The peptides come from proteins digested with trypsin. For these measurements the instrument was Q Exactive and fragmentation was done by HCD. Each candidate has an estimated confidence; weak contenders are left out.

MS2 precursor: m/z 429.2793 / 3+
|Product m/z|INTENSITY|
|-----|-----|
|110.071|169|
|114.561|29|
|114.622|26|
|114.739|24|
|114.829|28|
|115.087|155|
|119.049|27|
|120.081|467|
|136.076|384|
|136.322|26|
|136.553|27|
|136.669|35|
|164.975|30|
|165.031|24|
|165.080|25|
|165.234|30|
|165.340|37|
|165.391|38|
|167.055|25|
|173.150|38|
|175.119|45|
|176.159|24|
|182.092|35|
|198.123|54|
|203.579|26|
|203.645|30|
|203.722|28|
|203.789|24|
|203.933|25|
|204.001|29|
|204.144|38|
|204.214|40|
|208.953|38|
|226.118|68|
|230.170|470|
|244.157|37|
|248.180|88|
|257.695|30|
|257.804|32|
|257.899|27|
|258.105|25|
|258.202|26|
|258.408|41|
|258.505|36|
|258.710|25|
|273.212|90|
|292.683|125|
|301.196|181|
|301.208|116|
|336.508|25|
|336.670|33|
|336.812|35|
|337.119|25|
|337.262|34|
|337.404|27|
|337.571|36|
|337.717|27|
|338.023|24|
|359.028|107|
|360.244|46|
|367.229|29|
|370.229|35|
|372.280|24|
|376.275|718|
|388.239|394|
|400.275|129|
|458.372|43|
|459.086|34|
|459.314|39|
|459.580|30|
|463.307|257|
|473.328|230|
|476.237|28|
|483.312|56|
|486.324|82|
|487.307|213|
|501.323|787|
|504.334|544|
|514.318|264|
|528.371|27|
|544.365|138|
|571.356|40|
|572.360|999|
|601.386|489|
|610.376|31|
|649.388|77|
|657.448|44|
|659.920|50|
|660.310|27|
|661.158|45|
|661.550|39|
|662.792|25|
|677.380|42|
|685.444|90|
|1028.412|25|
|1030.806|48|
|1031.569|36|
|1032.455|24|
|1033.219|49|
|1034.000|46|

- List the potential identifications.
  (tmt)-ASLALPQK(tmt), 0.99

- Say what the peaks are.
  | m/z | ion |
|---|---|
| 376.275 | y1 |
| 504.334 | y2 |
| 601.386 | y3 |
| 301.196 | y3^2 |
| 301.208 | b1 |
| 388.239 | b2 |
| 501.323 | b3 |
| 572.360 | b4 |
| 685.444 | b5 |
| 486.324 | y2-18 |
| 487.307 | y2-17 |
| 244.157 | y2-17^2 |
| 292.683 | y3-17^2 |
| 370.229 | b2-18 |
| 483.312 | b3-18 |
| 273.212 | a1 |
| 360.244 | a2 |
| 473.328 | a3 |
| 544.365 | a4 |
| 657.448 | a5 |
| 198.123 | int. PQ-28 |
| 226.118 | int. PQ |
| 230.170 | tag ion |

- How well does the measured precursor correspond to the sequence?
  theoretical_mz=429.2796; error=-0.8 ppm.

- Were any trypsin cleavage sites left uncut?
  No.